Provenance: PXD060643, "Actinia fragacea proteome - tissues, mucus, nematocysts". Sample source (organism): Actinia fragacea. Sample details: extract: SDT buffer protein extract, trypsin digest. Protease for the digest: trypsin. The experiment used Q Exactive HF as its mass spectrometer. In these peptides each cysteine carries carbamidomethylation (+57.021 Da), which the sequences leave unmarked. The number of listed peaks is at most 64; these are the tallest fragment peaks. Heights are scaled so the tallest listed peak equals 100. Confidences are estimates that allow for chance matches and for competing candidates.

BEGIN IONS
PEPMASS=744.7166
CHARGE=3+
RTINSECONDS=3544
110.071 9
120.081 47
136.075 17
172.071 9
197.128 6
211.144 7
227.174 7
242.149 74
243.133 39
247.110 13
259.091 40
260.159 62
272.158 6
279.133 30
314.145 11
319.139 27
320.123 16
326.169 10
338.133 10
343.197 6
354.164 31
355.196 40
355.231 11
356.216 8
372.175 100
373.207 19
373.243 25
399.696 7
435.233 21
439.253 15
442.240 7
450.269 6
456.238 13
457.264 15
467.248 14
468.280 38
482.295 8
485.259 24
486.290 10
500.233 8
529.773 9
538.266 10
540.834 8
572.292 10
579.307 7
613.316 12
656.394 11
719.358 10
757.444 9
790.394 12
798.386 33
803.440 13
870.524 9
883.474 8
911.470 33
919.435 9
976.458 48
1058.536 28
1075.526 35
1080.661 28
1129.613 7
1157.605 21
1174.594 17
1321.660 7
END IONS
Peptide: RPFPGENIFVVGEAFHPYR
Match confidence: 99%
Next best: n/a
Calculated mass: 2231.1276 Da; Bonds covered: 10 of 18; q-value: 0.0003; Protein match: Amine oxidase (LOC116296883, A0A6P8HWT9); Order not shown by the fragments: R1-N7, P17-R19
Fragment assignments: 110.071 = immonium H, 120.081 = immonium F, 136.075 = immonium Y, 399.696 = b7^2, 435.233 = y3, 456.238 = b8^2, 529.773 = b9^2, 538.266 = y9^2, 572.292 = y4, 579.307 = b10^2, 719.358 = y5, 790.394 = y6, 798.386 = b7, 883.474 = a8, 911.470 = b8, 919.435 = y7, 976.458 = y8, 1058.536 = b9, 1075.526 = y9, 1129.613 = a10, 1157.605 = b10, 1174.594 = y10, 1321.660 = y11